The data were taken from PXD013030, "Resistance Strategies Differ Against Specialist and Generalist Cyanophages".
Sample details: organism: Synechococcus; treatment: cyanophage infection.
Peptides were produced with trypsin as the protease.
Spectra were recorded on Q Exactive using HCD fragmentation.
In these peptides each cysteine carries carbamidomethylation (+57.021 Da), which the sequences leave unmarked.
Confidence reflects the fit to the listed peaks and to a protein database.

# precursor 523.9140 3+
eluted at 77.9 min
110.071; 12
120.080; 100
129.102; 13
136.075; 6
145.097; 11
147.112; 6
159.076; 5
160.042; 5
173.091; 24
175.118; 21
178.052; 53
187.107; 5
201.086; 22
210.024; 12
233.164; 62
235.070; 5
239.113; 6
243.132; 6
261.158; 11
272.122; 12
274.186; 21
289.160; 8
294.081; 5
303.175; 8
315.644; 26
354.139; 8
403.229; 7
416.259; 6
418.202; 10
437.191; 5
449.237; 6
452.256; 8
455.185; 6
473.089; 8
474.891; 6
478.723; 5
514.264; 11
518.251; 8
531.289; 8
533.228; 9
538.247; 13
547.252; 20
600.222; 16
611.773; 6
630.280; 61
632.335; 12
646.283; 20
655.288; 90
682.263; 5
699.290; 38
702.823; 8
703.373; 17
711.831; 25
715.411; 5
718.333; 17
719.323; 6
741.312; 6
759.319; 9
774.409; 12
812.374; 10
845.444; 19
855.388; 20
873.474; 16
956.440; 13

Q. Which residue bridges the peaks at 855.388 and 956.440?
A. With a residue mass of 101.048, threonine (T) matches the gap of 101.052.

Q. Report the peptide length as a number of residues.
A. Number of residues: 13.

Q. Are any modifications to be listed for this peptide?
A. None to report.

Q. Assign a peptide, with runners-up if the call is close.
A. FLSEHTHAEDEVR
Estimated probability: 99%

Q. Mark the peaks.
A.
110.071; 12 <imm H>
120.080; 100 <imm F>
129.102; 13 <unknown>
136.075; 6 <unknown>
145.097; 11 <unknown>
147.112; 6 <unknown>
159.076; 5 <unknown>
160.042; 5 <unknown>
173.091; 24 <AE-CO internal>
175.118; 21 <y1>
178.052; 53 <unknown>
187.107; 5 <unknown>
201.086; 22 <AE internal>
210.024; 12 <unknown>
233.164; 62 <a2>
235.070; 5 <unknown>
239.113; 6 <HT internal>
243.132; 6 <unknown>
261.158; 11 <b2>
272.122; 12 <unknown>
274.186; 21 <y2>
289.160; 8 <unknown>
294.081; 5 <unknown>
303.175; 8 <unknown>
315.644; 26 <unknown>
354.139; 8 <SEH internal>
403.229; 7 <y3>
416.259; 6 <unknown>
418.202; 10 <unknown>
437.191; 5 <unknown>
449.237; 6 <unknown>
452.256; 8 <unknown>
455.185; 6 <SEHT internal>
473.089; 8 <unknown>
474.891; 6 <y12(3+)>
478.723; 5 <y8(2+)>
514.264; 11 <unknown>
518.251; 8 <y4>
531.289; 8 <unknown>
533.228; 9 <unknown>
538.247; 13 <y9-H2O(2+)>
547.252; 20 <y9(2+)>
600.222; 16 <unknown>
611.773; 6 <y10(2+)>
630.280; 61 <unknown>
632.335; 12 <unknown>
646.283; 20 <y11-H2O(2+)>
655.288; 90 <y11(2+)>
682.263; 5 <unknown>
699.290; 38 <unknown>
702.823; 8 <y12-H2O(2+)>
703.373; 17 <unknown>
711.831; 25 <y12(2+)>
715.411; 5 <unknown>
718.333; 17 <y6>
719.323; 6 <unknown>
741.312; 6 <unknown>
759.319; 9 <unknown>
774.409; 12 <unknown>
812.374; 10 <unknown>
845.444; 19 <unknown>
855.388; 20 <y7>
873.474; 16 <unknown>
956.440; 13 <y8>